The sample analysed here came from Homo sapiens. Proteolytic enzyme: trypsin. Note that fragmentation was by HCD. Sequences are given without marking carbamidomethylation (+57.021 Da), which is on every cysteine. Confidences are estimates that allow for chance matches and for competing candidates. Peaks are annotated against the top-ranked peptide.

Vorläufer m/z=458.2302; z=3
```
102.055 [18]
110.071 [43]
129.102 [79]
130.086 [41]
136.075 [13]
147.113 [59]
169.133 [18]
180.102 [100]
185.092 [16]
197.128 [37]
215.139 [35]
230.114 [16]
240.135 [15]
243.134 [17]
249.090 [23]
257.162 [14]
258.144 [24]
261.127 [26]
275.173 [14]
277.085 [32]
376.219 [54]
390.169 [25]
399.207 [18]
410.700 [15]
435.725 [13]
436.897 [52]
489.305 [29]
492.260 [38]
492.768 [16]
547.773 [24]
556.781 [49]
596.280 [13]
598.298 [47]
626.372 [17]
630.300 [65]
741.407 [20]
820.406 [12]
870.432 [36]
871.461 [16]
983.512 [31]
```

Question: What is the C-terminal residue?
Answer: Lysine, K.

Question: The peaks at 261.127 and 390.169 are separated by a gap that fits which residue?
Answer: Gap: 129.042 | Match: glutamate (E) | Residue mass: 129.043

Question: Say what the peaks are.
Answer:
y1 +K 147.113
y2 +Q 275.173
y3 +T 376.219
y4 +I 489.305
y7 +EDH 870.432
y8 +L 983.512
y8++ 492.260
y9++ +E 556.781
y10++ +M[Oxidation] 630.300
b2 +IM[Oxidation] 261.127
b3 +E 390.169
y1-H2O 129.102
y1-NH3 130.086
y2-H2O 257.162
y2-NH3 258.144
y3-NH3++ 180.102
y9-H2O++ 547.773
y10-CH4SO++ 598.298
b2-CH4SO 197.128
precursor-CH4SO+++ 436.897
int. IT 215.139
int. TQ 230.114
int. EL 243.134
int. M[Oxidation]E-CO 249.090
int. M[Oxidation]E 277.085
E immonium 102.055
H immonium 110.071

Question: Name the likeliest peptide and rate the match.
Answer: IM[Oxidation]ELEDHITQK
Est. probability: 0.99

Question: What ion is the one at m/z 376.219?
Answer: At m/z 376.219: y3, corresponding to the last 3 residues (TQK), charge 1+.

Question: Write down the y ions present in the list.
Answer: y1, y2, y3, y4, y7, y8, y9 and y10.

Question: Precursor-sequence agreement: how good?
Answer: Error -1.2 ppm vs. calculated m/z 458.2307.